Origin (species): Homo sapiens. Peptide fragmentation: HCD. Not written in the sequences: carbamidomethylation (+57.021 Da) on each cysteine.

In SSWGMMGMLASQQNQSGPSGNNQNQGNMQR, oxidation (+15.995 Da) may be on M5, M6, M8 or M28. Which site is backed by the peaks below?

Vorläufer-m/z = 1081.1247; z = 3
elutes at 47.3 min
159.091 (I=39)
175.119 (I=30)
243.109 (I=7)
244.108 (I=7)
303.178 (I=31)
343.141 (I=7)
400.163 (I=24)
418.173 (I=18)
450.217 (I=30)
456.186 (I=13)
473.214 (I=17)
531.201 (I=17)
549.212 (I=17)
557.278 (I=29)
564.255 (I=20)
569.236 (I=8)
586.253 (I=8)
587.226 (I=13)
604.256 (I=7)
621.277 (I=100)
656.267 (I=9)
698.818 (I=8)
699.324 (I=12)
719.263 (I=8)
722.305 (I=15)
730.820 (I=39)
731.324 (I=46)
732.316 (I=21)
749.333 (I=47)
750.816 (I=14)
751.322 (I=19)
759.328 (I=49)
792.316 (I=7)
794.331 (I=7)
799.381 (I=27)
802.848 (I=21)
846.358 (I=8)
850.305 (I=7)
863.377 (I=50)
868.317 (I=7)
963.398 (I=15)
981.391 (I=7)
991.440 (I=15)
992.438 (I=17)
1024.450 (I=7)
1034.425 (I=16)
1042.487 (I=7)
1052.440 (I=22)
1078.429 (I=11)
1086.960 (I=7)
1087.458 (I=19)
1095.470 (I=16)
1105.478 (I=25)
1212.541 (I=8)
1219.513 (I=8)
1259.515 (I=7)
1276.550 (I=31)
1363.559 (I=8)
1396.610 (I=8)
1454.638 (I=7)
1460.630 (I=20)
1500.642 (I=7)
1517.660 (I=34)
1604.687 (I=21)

The fragment evidence, y5 at 621.277, y14^2 at 759.328 and y7 at 863.377, agrees with M28 but not with M8. There is a fit between y5 at 621.277, y14^2 at 759.328 and y7 at 863.377 and M28, and none between y5 at 621.277, y14^2 at 759.328 and y7 at 863.377 and M6. It is M28, and not M5, that fits y5 at 621.277, y14^2 at 759.328 and y7 at 863.377. M28 is the modified position, so the peptide reads SSWGMMGMLASQQNQSGPSGNNQNQGNM(+15.99)QR.

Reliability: 99%
Peak annotations:
175.119 → y1
303.178 → y2
450.217 → y3
564.255 → y4
621.277 → y5
749.333 → y6
863.377 → y7
991.440 → y8
1105.478 → y9
1219.513 → y10
1276.550 → y11
1363.559 → y12
1460.630 → y13
730.820 → y13^2
1517.660 → y14
759.328 → y14^2
1604.687 → y15
802.848 → y15^2
1095.470 → y20^2
418.173 → b4
549.212 → b5
868.317 → b8
981.391 → b9
1052.440 → b10
557.278 → y5-CH4SO
604.256 → y5-NH3
732.316 → y6-NH3
799.381 → y7-CH4SO
846.358 → y7-NH3
1212.541 → y11-CH4SO
1259.515 → y11-NH3
698.818 → y13-CH4SO^2
722.305 → y13-NH3^2
1500.642 → y14-NH3
750.816 → y14-NH3^2
794.331 → y15-NH3^2
1086.960 → y20-NH3^2
343.141 → b3-H2O
400.163 → b4-H2O
531.201 → b5-H2O
719.263 → b7-H2O
850.305 → b8-H2O
963.398 → b9-H2O
1034.425 → b10-H2O
243.109 → internal-QN
244.108 → internal-WG
159.091 → W immonium
699.324 → y13-CH4SO^2 13C
731.324 → y13^2 13C
751.322 → y14-NH3^2 13C
992.438 → y8 13C
1087.458 → y20-NH3^2 13C